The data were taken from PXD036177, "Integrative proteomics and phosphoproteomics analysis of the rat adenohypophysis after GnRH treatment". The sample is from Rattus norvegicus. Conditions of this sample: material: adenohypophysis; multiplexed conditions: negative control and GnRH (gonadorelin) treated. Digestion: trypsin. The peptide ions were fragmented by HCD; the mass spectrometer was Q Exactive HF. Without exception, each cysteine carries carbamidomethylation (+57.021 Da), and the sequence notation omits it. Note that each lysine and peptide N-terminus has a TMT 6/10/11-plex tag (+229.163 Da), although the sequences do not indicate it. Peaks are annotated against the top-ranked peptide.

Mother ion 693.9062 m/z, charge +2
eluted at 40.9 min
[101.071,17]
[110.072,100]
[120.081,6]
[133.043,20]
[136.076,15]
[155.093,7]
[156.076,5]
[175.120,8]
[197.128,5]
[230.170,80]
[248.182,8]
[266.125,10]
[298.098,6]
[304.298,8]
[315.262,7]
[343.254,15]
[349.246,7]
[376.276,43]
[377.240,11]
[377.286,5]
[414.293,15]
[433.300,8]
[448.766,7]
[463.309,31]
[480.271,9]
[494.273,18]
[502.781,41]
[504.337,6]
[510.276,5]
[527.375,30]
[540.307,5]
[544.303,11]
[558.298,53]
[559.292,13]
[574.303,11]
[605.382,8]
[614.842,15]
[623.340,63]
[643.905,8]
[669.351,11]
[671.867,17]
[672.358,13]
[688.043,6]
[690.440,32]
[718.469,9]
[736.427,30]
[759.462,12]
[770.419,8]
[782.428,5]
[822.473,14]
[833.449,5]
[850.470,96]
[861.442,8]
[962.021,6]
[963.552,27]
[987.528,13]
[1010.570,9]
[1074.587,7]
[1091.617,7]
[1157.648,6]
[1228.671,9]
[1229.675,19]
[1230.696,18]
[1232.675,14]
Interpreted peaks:
mz,ion
101.071,immonium Q
120.081,immonium F
136.076,immonium Y
230.170,tag ion
349.246,a1
376.276,y1
377.240,b1
504.337,y2
540.307,b2
605.382,y3
669.351,b3
718.469,y4
782.428,b4
1010.570,y6
What it could be: {"FYELTQK": "90%"}
Mods: only the fixed ones
Elemental formula: C60[13C]8H105N11[15N]2O17
Theoretical neutral mass: 1385.7960 Da
Intensity explained: 20%
Bonds covered: 6 of 6
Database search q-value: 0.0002
Observed mass: 1385.798 Da